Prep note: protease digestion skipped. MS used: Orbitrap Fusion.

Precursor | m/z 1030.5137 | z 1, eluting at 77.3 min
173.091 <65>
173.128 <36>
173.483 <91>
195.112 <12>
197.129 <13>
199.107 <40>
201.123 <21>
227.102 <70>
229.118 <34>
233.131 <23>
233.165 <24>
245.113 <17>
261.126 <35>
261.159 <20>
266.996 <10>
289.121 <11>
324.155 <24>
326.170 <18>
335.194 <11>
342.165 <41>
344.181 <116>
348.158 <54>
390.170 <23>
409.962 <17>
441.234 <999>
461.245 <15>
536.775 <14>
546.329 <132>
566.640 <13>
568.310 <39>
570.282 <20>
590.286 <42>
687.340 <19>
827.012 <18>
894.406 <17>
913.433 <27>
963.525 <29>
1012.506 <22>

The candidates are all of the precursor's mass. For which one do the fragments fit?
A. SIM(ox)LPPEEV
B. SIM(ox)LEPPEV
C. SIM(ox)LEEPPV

B fits best. Matches (b and y ions) = 5 for A, 9 for B and 7 for C.

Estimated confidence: 99%
Identified fragments: 173.13 = a2; 195.11 = PP internal; 199.11 = EP-CO internal; 201.12 = b2; 227.10 = EP internal; 229.12 = y2-H2O; 233.13 = IM(ox)-CO internal; 261.13 = IM(ox) internal; 324.16 = EPP internal; 326.17 = y3-H2O; 344.18 = y3; 348.16 = b3; 390.17 = M(ox)LE internal; 441.23 = y4; 461.25 = b4; 570.28 = y5; 590.29 = b5; 687.34 = b6; 913.43 = b8; 1012.51 = precursor-H2O